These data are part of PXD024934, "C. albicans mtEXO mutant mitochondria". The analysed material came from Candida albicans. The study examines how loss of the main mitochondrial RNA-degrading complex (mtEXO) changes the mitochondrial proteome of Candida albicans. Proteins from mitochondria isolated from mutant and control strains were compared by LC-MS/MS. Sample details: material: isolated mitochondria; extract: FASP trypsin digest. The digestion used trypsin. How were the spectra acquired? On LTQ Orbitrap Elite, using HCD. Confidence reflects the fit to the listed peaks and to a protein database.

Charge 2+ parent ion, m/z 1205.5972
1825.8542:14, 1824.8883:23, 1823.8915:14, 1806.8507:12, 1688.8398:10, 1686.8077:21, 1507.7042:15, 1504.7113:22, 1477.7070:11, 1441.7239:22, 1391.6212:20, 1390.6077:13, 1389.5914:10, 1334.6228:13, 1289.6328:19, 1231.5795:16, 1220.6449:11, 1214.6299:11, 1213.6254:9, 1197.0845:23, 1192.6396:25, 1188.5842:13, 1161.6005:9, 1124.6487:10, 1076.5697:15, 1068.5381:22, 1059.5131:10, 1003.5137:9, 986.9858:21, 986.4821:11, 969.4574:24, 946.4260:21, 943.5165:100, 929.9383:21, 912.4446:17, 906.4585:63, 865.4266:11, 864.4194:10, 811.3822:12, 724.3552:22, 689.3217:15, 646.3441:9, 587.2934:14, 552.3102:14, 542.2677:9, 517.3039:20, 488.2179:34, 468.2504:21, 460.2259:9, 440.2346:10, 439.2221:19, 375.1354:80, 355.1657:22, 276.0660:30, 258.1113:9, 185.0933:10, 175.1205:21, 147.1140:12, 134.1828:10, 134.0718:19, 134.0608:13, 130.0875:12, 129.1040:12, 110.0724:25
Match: C(+57.02)DVIVHSASPMHGLPQEIYEK
Match confidence: 0.90
Mods: carbamidomethylation on C1 | Calculated mass: 2409.1457 Da | Mass error: +14.2 ppm | Intensity explained: 62% | Bonds covered: 15 of 20 | Protein match: Sterol-4-alpha-carboxylate 3-dehydrogenase ERG26, decarboxylating (ERG26, Q5A1B0) | Species: Candida albicans | Precursor neutral mass: 2409.180 Da | Residues whose order the peaks leave open: C1-D2, A8-S9, P10-M11, P15-Q16, Y19-E20
Fragment ions: 147.1140 y1 +K, 439.2221 y3 +YE, 552.3102 y4 +I, 906.4585 y7 +PQE, 1076.5697 y9 +GL, 1213.6254 y10 +H, 1441.7239 y12 +PM, 1686.8077 y15 +SAS, 1823.8915 y16 +H, 912.4446 y16^2, 276.0660 b2 +C(+57.02)D, 375.1354 b3 +V, 488.2179 b4 +I, 587.2934 b5 +V, 724.3552 b6 +H, 811.3822 b7 +S, 969.4574 b9 +AS, 1334.6228 b12 +PMH, 1391.6212 b13 +G, 1504.7113 b14 +L, 865.4266 b16^2 +PQ, 929.9383 b17^2 +E, 986.4821 b18^2 +I, 129.1040 y1-H2O, 130.0875 y1-NH3, 1806.8507 y16-NH3, 864.4194 b8-H2O, 1059.5131 b19-NH3^2, 460.2259 a4, 1197.0845 parent-NH3^2, 185.0933 SP internal, 258.1113 QE internal, 355.1657 PQE internal, 468.2504 LPQE internal, 110.0724 immonium H, 986.9858 b18^2 isotope, 1214.6299 y10 isotope, 1824.8883 y16 isotope